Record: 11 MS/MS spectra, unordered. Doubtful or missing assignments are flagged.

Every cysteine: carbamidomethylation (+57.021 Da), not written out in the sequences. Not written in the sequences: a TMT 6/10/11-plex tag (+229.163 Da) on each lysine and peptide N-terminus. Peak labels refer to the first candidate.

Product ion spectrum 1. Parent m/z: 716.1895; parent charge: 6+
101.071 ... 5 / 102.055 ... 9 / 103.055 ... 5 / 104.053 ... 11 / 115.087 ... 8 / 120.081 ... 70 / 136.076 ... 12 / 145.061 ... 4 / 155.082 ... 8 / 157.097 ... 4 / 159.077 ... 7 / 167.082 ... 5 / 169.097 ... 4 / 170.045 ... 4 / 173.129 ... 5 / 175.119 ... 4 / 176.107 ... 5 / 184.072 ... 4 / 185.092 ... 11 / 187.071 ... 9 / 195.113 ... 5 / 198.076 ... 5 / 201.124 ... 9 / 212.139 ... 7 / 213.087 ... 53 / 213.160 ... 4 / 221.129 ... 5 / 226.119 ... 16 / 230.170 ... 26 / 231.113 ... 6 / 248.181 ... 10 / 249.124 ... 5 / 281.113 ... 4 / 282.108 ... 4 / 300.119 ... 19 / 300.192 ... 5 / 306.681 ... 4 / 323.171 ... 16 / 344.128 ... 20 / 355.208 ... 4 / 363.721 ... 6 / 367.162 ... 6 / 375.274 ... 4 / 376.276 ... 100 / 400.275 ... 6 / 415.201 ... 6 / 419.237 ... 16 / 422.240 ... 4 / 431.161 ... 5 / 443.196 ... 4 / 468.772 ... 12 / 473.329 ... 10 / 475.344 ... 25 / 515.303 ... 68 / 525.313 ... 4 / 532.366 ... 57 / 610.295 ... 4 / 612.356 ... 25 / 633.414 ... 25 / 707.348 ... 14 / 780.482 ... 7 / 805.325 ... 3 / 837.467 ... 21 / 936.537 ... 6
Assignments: none made
Best match: no confident match

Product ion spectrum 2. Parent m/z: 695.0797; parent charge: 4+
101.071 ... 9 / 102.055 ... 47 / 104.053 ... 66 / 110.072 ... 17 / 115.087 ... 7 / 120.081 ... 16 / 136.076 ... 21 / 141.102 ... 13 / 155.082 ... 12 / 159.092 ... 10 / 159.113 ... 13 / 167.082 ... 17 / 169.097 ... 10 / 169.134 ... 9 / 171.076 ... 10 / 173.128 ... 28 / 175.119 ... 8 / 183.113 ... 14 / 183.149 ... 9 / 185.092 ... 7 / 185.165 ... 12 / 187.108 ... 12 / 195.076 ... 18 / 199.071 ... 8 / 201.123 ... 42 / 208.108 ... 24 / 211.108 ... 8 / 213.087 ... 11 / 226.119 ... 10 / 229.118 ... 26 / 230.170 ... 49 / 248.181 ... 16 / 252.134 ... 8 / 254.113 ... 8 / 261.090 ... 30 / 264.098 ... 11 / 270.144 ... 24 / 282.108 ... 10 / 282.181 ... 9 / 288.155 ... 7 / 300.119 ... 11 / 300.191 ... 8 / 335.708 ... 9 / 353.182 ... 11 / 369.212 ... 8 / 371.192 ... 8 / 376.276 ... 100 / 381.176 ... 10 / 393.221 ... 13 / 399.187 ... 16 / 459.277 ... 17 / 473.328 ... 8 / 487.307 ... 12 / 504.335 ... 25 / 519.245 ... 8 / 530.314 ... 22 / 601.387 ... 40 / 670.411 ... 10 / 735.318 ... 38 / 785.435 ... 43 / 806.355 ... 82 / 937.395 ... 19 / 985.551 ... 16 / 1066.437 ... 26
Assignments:
376.276 → y1+ +K
504.335 → y2+ +Q
601.387 → y3+ +P
519.245 → b2+ +EC
735.318 → b4+ +SE
806.355 → b5+ +A
937.395 → b6+ +M
1066.437 → b7+ +E
487.307 → y2-NH3+
670.411 → y4-H3PO4+
335.708 → y4-H3PO4++
785.435 → y5-H3PO4+
393.221 → y5-H3PO4++
985.551 → y7-H3PO4+
159.113 → internal SV-CO
169.097 → internal SV-H2O
173.128 → internal IS-CO
183.113 → internal IS-H2O
187.108 → internal SV
201.123 → internal IS
211.108 → internal EV-H2O
226.119 → internal PQ
229.118 → internal EV
261.090 → internal ME
270.144 → internal TSV-H2O
282.181 → internal SVI-H2O
288.155 → internal TSV
300.191 → internal SVI
101.071 → Q immonium
102.055 → E immonium
104.053 → M immonium
230.170 → intact tag
Best match: ECSEAMEVETSVISIDS(+79.97)PQK
Assignment confidence: confident, 99%

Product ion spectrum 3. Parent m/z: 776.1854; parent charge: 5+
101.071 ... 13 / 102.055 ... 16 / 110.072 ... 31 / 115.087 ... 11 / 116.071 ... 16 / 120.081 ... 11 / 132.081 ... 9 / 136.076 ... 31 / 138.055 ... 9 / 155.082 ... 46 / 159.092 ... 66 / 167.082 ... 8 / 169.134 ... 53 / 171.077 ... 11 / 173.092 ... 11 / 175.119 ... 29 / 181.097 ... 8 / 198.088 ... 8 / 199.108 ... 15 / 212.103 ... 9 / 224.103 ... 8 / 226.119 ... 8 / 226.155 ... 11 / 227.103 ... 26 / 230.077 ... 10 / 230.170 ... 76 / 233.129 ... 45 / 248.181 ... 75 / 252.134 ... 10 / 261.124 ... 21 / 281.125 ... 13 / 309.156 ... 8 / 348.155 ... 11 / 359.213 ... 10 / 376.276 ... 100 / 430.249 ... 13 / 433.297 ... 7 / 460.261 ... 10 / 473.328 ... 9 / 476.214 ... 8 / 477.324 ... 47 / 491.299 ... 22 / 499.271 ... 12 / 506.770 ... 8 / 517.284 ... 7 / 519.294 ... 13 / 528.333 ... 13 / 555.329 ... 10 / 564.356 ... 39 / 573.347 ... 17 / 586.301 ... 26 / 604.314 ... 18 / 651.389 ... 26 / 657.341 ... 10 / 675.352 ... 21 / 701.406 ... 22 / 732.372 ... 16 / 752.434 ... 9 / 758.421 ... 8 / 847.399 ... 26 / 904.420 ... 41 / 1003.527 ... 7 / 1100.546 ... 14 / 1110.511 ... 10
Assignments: none made
Best match: unassigned

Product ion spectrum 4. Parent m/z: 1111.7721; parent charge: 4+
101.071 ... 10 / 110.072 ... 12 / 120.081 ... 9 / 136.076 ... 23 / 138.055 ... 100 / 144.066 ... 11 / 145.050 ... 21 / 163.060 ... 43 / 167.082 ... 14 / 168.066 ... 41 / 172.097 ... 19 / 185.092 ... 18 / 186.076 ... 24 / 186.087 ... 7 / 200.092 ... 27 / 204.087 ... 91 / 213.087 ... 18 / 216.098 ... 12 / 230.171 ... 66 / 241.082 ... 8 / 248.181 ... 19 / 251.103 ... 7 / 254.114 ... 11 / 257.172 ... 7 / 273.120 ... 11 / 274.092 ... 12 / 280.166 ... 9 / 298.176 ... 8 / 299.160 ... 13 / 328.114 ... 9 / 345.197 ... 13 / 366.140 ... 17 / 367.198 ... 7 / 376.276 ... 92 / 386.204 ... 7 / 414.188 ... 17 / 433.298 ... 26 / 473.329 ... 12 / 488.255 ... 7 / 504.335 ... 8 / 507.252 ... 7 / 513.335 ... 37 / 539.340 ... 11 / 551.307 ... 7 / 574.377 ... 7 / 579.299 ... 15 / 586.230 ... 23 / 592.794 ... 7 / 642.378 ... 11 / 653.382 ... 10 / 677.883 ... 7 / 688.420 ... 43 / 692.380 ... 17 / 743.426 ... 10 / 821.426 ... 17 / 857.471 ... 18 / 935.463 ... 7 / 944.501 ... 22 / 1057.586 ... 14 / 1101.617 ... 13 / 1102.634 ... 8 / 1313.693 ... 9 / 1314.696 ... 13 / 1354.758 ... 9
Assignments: none made
Best match: unknown

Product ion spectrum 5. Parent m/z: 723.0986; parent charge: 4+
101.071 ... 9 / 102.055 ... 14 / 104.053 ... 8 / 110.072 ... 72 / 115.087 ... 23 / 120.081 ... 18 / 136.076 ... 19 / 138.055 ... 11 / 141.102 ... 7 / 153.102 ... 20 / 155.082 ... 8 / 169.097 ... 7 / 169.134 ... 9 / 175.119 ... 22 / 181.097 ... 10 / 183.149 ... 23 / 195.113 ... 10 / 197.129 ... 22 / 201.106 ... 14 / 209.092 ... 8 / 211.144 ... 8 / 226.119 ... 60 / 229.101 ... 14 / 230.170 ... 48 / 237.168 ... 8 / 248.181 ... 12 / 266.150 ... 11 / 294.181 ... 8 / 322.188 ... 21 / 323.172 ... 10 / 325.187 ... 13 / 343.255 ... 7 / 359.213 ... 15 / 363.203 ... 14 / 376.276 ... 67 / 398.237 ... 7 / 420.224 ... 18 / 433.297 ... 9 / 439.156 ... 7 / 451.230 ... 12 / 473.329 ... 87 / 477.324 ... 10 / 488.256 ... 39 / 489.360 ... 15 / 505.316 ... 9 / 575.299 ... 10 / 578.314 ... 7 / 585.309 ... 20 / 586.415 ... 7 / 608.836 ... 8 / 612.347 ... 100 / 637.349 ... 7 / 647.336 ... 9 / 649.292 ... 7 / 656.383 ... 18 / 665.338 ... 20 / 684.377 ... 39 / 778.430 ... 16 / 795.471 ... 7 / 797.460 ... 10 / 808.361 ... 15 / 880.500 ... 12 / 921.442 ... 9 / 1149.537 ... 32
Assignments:
175.119 → y1+ +R
322.188 → y2+ +F
451.230 → y3+ +E
226.119 → y3++
808.361 → y6+ +NQD
921.442 → y7+ +I
1149.537 → y9+ +PM
359.213 → b1+ +E
488.256 → b2+ +E
585.309 → b3+ +P
684.377 → b4+ +V
797.460 → b5+ +L
880.500 → b6-H3PO4+
656.383 → a4+
439.156 → internal DEGH
649.292 → internal PIDEGH
101.071 → Q immonium
102.055 → E immonium
104.053 → M immonium
110.072 → H immonium
120.081 → F immonium
230.170 → intact tag
Best match: EEPVLT(+79.97)PIDEGHLPMINQDEFR picked at isotope +1
Assignment confidence: confident, 99%

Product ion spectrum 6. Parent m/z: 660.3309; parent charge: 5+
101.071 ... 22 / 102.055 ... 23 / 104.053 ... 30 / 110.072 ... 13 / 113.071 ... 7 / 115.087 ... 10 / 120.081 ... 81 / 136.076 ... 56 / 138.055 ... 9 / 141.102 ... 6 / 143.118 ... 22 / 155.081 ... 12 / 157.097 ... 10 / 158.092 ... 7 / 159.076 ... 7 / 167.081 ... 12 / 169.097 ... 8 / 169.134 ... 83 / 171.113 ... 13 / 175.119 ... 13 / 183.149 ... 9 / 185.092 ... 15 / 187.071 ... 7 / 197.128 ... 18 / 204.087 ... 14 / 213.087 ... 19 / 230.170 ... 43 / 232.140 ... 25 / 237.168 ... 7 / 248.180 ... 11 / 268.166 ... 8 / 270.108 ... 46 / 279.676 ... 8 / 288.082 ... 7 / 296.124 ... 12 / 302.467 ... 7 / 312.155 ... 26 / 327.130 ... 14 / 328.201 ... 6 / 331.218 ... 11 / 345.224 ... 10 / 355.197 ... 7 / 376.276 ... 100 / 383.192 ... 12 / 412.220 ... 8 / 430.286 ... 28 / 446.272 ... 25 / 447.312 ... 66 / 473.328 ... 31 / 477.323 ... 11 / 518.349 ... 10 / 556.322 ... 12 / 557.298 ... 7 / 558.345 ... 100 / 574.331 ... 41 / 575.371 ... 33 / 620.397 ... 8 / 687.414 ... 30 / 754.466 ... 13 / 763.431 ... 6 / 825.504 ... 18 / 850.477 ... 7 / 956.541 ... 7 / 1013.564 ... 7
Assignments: none made
Best match: unassigned

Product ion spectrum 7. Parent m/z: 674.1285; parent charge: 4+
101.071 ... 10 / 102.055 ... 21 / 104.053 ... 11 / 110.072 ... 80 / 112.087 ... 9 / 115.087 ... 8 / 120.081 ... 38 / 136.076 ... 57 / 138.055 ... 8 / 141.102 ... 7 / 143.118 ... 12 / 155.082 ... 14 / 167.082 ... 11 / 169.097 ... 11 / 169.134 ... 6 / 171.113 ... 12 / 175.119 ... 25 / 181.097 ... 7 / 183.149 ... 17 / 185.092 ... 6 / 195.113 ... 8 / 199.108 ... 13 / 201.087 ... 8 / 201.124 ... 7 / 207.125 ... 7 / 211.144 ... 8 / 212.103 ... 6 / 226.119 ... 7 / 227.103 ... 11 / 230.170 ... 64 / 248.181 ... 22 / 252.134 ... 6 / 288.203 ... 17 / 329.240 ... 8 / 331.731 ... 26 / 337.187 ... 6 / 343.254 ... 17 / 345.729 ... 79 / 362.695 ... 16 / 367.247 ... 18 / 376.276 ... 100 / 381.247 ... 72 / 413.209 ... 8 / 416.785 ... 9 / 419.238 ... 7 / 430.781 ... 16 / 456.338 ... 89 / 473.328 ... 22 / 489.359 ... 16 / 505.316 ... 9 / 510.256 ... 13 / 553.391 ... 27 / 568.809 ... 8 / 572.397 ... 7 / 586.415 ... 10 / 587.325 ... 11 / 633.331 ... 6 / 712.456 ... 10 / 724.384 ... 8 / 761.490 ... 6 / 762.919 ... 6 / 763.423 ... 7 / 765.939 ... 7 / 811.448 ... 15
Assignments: none made
Best match: unknown

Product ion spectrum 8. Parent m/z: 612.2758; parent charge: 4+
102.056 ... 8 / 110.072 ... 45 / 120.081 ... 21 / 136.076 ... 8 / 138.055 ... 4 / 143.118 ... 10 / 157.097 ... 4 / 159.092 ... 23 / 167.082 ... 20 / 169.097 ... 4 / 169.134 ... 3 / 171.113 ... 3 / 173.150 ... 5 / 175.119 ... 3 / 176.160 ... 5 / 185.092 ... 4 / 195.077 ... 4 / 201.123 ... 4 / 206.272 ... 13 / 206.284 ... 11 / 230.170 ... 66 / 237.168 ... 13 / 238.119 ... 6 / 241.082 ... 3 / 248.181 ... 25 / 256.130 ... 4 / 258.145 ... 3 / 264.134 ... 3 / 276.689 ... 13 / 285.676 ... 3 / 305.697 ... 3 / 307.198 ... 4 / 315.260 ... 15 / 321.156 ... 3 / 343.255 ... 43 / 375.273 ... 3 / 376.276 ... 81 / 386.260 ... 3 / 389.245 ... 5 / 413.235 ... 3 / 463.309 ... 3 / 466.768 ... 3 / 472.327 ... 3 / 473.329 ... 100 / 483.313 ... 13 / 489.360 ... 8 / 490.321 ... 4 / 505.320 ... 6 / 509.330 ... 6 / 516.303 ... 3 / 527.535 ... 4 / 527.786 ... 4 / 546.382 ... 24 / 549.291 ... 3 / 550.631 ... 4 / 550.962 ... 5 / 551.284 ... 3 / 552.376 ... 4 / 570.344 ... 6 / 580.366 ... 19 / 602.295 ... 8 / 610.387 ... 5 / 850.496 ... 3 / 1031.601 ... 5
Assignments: none made
Best match: no peptide assigned

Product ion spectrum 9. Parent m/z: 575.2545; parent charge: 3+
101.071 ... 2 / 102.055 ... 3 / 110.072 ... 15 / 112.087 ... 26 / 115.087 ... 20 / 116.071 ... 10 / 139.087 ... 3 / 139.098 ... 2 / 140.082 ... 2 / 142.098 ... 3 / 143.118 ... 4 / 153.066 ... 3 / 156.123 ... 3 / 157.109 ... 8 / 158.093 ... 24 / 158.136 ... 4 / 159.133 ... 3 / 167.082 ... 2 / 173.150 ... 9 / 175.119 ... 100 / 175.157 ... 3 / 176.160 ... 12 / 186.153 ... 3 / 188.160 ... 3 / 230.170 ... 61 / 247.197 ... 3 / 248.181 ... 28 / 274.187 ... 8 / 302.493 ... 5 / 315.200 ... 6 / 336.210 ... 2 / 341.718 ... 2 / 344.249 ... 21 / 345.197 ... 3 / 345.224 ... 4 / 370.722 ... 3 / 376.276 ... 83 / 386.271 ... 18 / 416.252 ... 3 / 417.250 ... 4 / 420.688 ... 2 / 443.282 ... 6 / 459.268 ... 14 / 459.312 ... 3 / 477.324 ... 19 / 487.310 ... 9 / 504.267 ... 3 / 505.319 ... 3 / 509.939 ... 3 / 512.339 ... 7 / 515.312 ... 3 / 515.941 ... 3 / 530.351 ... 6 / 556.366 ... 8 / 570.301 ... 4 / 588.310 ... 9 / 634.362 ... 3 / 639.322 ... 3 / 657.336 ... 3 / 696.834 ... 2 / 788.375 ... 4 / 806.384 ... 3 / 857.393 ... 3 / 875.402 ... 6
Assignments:
175.119 → y1+ +R
274.187 → y2+ +V
345.224 → y3+ +A
459.268 → y4+ +N
588.310 → y5+ +E
386.271 → b1+ +R
515.312 → b2+ +E
336.210 → b3++ +R
157.109 → y1-H2O+
158.093 → y1-NH3+
570.301 → y5-H2O+
657.336 → y6-H3PO4+
788.375 → y7-H3PO4+
370.722 → b4-H3PO4++
102.055 → E immonium
112.087 → R-NH3 immonium
230.170 → intact tag
Best match: RERS(+79.97)MS(+79.97)ENAVR
Assignment confidence: confident, 99%

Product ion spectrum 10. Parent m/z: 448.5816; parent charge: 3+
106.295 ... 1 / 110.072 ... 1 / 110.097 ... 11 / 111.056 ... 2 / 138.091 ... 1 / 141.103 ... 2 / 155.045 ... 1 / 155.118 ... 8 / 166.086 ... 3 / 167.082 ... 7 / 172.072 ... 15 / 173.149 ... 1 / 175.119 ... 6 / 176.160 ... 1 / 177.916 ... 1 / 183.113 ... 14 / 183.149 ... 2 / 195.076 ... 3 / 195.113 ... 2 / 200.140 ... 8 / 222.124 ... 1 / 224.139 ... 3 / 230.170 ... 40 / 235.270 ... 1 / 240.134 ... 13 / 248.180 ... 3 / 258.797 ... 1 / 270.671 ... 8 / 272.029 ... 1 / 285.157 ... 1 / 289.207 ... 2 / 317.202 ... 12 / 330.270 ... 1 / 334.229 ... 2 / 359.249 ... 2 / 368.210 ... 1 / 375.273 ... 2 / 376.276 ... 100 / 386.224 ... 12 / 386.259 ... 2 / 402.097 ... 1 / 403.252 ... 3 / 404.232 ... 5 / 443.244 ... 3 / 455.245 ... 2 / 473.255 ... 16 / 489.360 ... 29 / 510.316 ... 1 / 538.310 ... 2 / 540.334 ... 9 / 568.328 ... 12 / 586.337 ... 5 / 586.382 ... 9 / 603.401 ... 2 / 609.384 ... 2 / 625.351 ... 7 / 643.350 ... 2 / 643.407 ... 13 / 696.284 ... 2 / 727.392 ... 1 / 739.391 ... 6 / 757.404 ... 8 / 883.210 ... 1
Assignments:
376.276 → y1+ +K
489.360 → y2+ +L
603.401 → y3+ +N
317.202 → b1+ +S
404.232 → b2+ +S
359.249 → y1-NH3+
386.224 → b2-H2O+
473.255 → b3-H3PO4+
586.337 → b4-H3PO4+
757.404 → b6-H3PO4+
289.207 → a1+
172.072 → internal GN
285.157 → internal LGN
230.170 → intact tag
Best match: SSS(+79.97)LGNLK
Assignment confidence: fairly confident, 90%
Alternatives: SS(+79.97)SLGNLK (doubtful, 5%)

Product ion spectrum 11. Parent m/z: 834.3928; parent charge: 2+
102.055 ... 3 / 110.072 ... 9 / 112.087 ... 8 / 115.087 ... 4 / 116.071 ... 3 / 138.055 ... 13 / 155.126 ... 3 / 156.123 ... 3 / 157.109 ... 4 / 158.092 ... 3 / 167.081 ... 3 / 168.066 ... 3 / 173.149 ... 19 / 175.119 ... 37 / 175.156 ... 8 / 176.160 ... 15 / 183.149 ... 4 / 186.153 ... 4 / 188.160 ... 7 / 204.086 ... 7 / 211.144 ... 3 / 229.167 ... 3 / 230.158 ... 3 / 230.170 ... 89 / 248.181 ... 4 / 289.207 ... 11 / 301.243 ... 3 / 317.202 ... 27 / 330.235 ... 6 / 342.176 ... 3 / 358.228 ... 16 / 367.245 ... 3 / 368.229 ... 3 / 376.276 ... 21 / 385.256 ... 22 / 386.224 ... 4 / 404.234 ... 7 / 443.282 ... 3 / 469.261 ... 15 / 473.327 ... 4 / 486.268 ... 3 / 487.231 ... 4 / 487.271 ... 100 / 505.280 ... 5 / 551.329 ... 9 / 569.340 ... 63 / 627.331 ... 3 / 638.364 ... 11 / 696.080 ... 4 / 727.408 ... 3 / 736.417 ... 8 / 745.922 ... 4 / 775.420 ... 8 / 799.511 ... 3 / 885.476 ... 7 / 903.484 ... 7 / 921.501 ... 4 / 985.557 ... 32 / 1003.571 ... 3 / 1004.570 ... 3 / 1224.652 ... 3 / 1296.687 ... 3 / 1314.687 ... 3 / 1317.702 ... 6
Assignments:
175.119 → y1+ +R
385.256 → y3+ +PI
569.340 → y5+ +PS
317.202 → b1+ +S
404.234 → b2+ +S
157.109 → y1-H2O+
158.092 → y1-NH3+
367.245 → y3-H2O+
368.229 → y3-NH3+
551.329 → y5-H2O+
638.364 → y6-H3PO4+
775.420 → y7-H3PO4+
985.557 → y9-H3PO4+
386.224 → b2-H2O+
487.271 → b3-H3PO4+
289.207 → a1+
183.149 → internal PL-CO
211.144 → internal PL
110.072 → H immonium
112.087 → R-NH3 immonium
230.170 → intact tag
Best match: SST(+79.97)PLHS(+79.97)PSPIR
Assignment confidence: tentative, 55%
Alternatives: SST(+79.97)PLHSPS(+79.97)PIR (tentative, 45%)

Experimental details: In terms of species, the sample is from Homo sapiens. Measurements were performed with Q Exactive as the instrument.